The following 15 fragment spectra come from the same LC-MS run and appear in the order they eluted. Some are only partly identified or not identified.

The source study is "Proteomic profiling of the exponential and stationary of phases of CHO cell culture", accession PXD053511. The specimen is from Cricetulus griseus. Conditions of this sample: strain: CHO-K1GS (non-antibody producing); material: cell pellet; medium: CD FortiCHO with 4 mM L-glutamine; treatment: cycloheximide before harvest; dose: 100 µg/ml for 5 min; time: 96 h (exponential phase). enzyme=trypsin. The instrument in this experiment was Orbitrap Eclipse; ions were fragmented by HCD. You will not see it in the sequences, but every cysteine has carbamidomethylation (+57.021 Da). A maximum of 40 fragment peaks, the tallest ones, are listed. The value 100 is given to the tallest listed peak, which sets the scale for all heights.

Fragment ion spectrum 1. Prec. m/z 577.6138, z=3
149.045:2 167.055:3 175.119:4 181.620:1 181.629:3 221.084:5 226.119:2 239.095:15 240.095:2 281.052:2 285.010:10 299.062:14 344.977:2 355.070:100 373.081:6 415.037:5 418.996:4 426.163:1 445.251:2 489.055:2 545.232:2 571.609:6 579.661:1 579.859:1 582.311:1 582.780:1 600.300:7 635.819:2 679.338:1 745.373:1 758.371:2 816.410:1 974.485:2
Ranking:
- QSTGSAPQSAAYHGVNR, 90%
PTMs: none
Identified fragments:
- 600.300: y11(2+)
- 571.609: p-H2O(3+)
- 175.119: y1
- 445.251: y4
- 974.485: y9
- 635.819: y12(2+)
- 758.371: y15(2+)
- 745.373: y6
- 816.410: y7
- 679.338: y13(2+)
- 582.311: y5

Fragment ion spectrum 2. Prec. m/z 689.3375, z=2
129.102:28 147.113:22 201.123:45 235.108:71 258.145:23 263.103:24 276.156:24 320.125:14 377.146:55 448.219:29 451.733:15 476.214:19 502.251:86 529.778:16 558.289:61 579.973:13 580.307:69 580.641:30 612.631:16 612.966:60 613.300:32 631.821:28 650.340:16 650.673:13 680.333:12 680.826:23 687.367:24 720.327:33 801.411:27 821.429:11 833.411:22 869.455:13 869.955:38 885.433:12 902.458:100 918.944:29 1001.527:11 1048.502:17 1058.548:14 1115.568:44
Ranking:
- DFGGVTNGKPEEK, 99%
PTMs: none
Identified fragments:
- 902.458: y8
- 502.251: y4
- 235.108: a2
- 558.289: y11(2+)
- 377.146: b4
- 201.123: internal-VT
- 1115.568: y11
- 448.219: a5
- 129.102: y1-H2O
- 631.821: y12(2+)
- 801.411: y7
- 263.103: b2
- 276.156: y2
- 687.367: y6
- 258.145: y2-H2O
- 680.826: p-NH3(2+)
- 147.113: y1
- 476.214: b5
- 529.778: y10(2+)
- 451.733: y8(2+)
- 1058.548: y10
- 320.125: b3
- 680.333: p-H2O(2+)
- 885.433: y8-NH3
- 1001.527: y9

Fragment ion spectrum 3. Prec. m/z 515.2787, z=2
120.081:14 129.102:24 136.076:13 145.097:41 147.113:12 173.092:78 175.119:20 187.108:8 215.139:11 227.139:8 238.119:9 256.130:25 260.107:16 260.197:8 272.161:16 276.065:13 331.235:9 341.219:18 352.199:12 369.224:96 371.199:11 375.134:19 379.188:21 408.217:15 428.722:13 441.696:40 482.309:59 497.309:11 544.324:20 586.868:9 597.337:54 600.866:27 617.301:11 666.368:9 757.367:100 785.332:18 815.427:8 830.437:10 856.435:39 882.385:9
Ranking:
- YSLGPSLHR, 90%
PTMs: none
Identified fragments:
- 175.119: y1
- 136.076: immonium Y
- 666.368: y6
Probable second peptide in the scan: TAVCDIPPR (2+, m/z 514.76): b2 173.092, b3 272.161, y3 369.224, y4 482.309, y5 597.337, y6 757.367, y7 856.435

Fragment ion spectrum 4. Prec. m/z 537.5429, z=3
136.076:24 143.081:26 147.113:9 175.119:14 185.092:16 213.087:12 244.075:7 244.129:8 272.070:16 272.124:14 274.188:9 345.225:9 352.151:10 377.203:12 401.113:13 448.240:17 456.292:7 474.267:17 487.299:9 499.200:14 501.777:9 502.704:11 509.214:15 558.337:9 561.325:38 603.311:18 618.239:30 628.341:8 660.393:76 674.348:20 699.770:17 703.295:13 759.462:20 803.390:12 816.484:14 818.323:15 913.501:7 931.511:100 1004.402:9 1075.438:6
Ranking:
- DPYCAWDGHSCSR, 99%
PTMs: only the fixed ones | Protein match: Semaphorin-3C (Sema3c, A0A8C2MAL7) | Protein positions: 537-549 | Protein's organism: Cricetulus griseus
Identified fragments:
- 618.239: y10(2+)
- 136.076: immonium Y
- 699.770: y11(2+)
- 185.092: a2
- 818.323: y7
- 509.214: y4
- 175.119: y1
- 499.200: y12(3+)
- 703.295: y6
- 213.087: b2
- 502.704: y8(2+)
- 352.151: y6(2+)
- 1004.402: y8
- 1075.438: y9

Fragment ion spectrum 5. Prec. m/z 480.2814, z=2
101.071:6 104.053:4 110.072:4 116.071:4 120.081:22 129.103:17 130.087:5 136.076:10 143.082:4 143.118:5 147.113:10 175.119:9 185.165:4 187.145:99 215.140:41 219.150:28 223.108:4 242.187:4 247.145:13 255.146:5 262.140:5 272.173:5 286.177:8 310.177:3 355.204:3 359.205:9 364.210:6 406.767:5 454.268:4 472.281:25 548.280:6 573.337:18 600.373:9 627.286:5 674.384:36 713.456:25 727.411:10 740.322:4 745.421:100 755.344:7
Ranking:
- TLATTLSPR, 99%
PTMs: none
Identified fragments:
- 745.421: y7
- 187.145: a2
- 215.140: b2
- 674.384: y6
- 573.337: y5
- 727.411: y7-H2O
- 359.205: y3
- 175.119: y1
- 286.177: b3
- 364.210: y7-H2O(2+)
- 255.146: y2-NH3
- 272.173: y2

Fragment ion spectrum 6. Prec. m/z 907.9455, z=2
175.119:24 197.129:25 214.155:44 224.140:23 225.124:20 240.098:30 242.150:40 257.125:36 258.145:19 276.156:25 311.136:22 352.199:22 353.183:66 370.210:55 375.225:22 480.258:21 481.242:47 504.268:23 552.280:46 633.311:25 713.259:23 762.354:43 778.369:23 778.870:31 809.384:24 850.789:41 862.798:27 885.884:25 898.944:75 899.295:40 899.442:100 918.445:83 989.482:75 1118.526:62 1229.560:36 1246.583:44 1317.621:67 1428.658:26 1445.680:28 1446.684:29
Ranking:
- QLQQAQEAGVEEEVEK, 99%
PTMs: none
Identified fragments:
- 899.442: p-H2O(2+)+i
- 918.445: y8
- 989.482: y9
- 898.944: p-H2O(2+)
- 1317.621: y12
- 353.183: b3-NH3
- 1118.526: y10
- 370.210: b3
- 481.242: b4-NH3
- 552.280: b5-NH3
- 214.155: a2
- 1246.583: y11
- 762.354: y6
- 242.150: b2
- 257.125: internal-QQ
- 1229.560: y11-NH3
- 778.870: y14-H2O(2+)+i
- 1446.684: y13+i
- 1445.680: y13
- 1428.658: y13-NH3
- 276.156: y2
- 633.311: y5
- 809.384: b7-NH3
- 224.140: b2-H2O
- 504.268: y4
- 778.369: y14-H2O(2+)
- 352.199: b3-H2O
- 375.225: y3
- 480.258: b4-H2O
- 225.124: b2-NH3
- 258.145: y2-H2O

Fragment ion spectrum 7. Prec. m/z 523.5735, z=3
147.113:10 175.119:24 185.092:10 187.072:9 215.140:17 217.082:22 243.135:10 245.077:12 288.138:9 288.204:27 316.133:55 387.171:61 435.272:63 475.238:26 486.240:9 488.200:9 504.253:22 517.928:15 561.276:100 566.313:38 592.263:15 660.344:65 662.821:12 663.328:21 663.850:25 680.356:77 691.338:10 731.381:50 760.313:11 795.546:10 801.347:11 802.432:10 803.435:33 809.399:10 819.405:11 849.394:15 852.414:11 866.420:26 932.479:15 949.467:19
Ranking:
- DEKDSQGENMFLR, 99%
PTMs: none
Identified fragments:
- 680.356: y5
- 435.272: y3
- 566.313: y4
- 288.204: y2
- 866.420: y7
- 175.119: y1
- 217.082: a2
- 663.328: y5-NH3
- 849.394: y7-NH3
- 245.077: b2
- 662.821: y11(2+)
- 760.313: b7
- 809.399: y6
- 488.200: b4

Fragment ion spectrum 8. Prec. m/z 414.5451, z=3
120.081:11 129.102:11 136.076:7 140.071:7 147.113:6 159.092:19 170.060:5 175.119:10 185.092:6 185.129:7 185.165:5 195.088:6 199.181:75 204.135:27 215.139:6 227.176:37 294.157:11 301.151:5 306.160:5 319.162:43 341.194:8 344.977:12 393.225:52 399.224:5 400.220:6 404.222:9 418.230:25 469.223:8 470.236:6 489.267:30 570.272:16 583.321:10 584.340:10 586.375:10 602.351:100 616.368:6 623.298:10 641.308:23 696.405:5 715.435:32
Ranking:
- ETWEILEHGK, 90%
PTMs: none | Protein match: Sulfurtransferase (Tstd3, A0A8C2MQ96) | Protein positions: 64-73 | Protein's organism: Cricetulus griseus
Identified fragments:
- 204.135: y2
- 159.092: immonium W
- 129.102: y1-H2O
- 583.321: y5
- 404.222: y7-H2O(2+)
- 341.194: y3
- 470.236: y4
- 147.113: y1
- 696.405: y6
Probable second peptide in the scan: HGVVPLATYMR (3+, m/z 415.23): y1 175.119, b2 195.088, b3 294.157, y2 306.160, b4 393.225, y3 469.223, y4 570.272, y5 641.308

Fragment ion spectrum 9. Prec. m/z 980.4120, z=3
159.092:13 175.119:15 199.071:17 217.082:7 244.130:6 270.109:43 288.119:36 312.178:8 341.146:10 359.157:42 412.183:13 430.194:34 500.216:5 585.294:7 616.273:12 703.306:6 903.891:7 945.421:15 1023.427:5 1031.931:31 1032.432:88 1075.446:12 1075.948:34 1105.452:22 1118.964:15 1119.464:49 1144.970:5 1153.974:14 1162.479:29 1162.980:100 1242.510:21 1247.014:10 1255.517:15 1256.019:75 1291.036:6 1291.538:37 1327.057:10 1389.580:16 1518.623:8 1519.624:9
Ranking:
- DTAAAWSSSPCSSLEFHCGSSECIHR, 99%
PTMs: only the fixed ones
Identified fragments:
- 270.109: b3-H2O
- 359.157: b4
- 288.119: b3
- 430.194: b5
- 1031.931: y17(2+)
- 1162.479: y20(2+)
- 1105.452: y9
- 1242.510: y10
- 199.071: b2-H2O
- 1389.580: y11
- 175.119: y1
- 1255.517: y21(2+)
- 945.421: y8
- 1118.964: y19(2+)
- 1153.974: y20-NH3(2+)
- 159.092: immonium W
- 412.183: b5-H2O
- 1075.446: y18(2+)
- 616.273: b6
- 1247.014: y21-NH3(2+)
- 341.146: b4-H2O
- 1519.624: y12+i
- 312.178: y2
- 1518.623: y12
- 217.082: b2
- 585.294: y4
- 1291.036: y22(2+)
- 244.130: internal-TAA
- 703.306: b7

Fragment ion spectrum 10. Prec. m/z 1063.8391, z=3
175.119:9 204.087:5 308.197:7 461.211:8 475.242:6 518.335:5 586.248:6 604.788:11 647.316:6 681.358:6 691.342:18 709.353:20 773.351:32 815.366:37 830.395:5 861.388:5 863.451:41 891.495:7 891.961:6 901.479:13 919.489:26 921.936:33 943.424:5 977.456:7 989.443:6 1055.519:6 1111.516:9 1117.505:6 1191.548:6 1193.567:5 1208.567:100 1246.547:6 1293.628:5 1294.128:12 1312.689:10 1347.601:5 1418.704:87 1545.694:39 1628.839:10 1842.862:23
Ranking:
- GTSSDGVSLSNLTQPSLPTTEQQQEEHYR, 90%
PTMs: none
Identified fragments:
- 1545.694: y12
- 921.936: y15(2+)
- 773.351: y12(2+)
- 1842.862: y15
- 1294.128: y22(2+)+i
- 175.119: y1
- 977.456: y16-NH3(2+)
- 475.242: y3
- 989.443: y7
- 1117.505: y8
- 586.248: b7-H2O
- 1246.547: y9
- 1193.567: y20(2+)
- 1293.628: y22(2+)
- 1347.601: y10
- 861.388: y6

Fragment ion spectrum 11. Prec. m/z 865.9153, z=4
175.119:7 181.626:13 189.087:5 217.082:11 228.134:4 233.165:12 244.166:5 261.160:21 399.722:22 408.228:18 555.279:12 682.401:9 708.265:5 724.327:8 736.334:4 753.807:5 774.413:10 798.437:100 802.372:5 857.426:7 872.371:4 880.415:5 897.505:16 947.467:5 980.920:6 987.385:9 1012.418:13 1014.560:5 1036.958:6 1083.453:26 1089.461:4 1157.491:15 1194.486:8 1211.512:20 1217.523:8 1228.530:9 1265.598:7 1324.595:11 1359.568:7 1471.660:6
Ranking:
- SEMENQEQIEESKAQESISEGSLVPTVQEPK, 60%
Identified fragments:
- 798.437: y7
- 399.722: y7(2+)
- 897.505: y8
- 555.279: internal-PTVQE
- 217.082: b2
- 1217.523: b22-NH3(2+)
- 1036.958: b18-H2O(2+)
- 189.087: a2
- 244.166: y2
- 228.134: internal-VQ
- 1089.461: b9

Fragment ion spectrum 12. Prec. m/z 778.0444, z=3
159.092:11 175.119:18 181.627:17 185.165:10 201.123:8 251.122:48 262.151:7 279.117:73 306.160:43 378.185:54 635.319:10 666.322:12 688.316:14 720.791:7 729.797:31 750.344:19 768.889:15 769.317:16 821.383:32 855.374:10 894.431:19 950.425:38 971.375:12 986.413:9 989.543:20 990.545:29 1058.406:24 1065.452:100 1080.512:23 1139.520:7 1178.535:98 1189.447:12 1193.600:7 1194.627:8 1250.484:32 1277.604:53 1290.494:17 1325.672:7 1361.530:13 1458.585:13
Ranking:
- YAITTSSDTAQLWDLDTFQR, 90%
PTMs: none
Identified fragments:
- 1080.512: y8
- 894.431: y7
- 175.119: y1
- 666.322: y5
- 159.092: immonium W
- 1139.520: b11
- 1193.600: y9
Probable second peptide in the scan: MFVLDEADEMLSR (2+, m/z 778.36): y2 262.151, b2 279.117, b3 378.185, y5 635.319, y6 750.344, y7 821.383, y8 950.425, y9 1065.452, y10 1178.535, y11 1277.604

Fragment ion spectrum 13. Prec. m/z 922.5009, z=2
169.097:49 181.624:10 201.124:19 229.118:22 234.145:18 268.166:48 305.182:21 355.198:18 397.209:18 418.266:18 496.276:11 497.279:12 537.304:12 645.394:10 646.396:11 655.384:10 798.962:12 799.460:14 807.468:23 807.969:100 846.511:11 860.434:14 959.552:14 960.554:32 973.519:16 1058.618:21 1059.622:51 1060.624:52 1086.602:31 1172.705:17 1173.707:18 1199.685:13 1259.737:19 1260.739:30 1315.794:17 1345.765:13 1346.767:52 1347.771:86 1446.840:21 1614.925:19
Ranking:
- VTSEDLILIENELDIK, 90%
PTMs: none | Protein match: Large ribosomal subunit protein bL21m (Mrpl21, G3IEZ6) | Protein positions: 112-127 | Protein's organism: Cricetulus griseus
Identified fragments:
- 1086.602: y9
- 201.124: b2
- 973.519: y8
- 860.434: y7
- 1199.685: y10
Probable second peptide in the scan: VEPAVSSIVNSIQVLASK (2+, m/z 921.03): b2 229.118, y2 234.145, y3 305.182, b4 397.209, y4 418.266, b5 496.276, y6 645.394, y9 959.552, y10 1058.618, y13 1345.765

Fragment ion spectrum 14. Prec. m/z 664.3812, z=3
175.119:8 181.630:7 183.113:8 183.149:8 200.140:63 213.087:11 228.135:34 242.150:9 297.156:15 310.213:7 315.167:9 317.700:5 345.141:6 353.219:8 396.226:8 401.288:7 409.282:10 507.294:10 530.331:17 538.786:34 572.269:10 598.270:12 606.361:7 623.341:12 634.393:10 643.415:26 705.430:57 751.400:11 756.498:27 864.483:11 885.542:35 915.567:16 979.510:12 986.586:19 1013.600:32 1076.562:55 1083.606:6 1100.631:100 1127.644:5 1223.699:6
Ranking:
- VPLVPQAPLPDIQAYLEK, 98%
PTMs: none | Protein match: E3 ubiquitin-protein ligase RNF213 (Rnf213, A0A9J7H2D3) | Protein positions: 1972-1989 | Protein's organism: Cricetulus griseus
Identified fragments:
- 705.430: b7
- 1076.562: y9
- 538.786: y9(2+)
- 915.567: b9
- 297.156: internal-PQA
- 979.510: y8
- 623.341: y5
- 751.400: y6
- 864.483: y7
- 507.294: internal-PQAPL
- 634.393: b6
- 409.282: b4
- 396.226: internal-VPQA
- 606.361: internal-PLVPQA
- 310.213: b3
- 1223.699: b12-NH3
- 1127.644: b11

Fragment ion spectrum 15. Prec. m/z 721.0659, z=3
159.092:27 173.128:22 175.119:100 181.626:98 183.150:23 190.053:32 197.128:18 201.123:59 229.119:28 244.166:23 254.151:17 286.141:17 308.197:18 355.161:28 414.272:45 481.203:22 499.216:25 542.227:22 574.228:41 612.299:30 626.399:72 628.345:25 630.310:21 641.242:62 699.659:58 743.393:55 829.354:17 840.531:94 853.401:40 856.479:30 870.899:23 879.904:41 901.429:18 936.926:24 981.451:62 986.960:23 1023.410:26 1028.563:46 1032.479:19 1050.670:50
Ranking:
- [-17.0265]-QVGSSGLWQANPITLPLLQR, 90%
PTMs: cyclisation to pyroglutamate on the N-terminus
Identified fragments:
- 175.119: y1
- 840.531: y7
- 626.399: y5
- 1050.670: y9
- 612.299: b7
- 355.161: b4
- 159.092: immonium W
- 499.216: b6
- 481.203: b6-H2O
Probable second peptide in the scan: DLQEEMNYITAIIEEQPK (3+, m/z 722.02): b2 229.119, y2 244.166, y5 630.310, y6 743.393, y7 856.479, b8 1023.410, y9 1028.563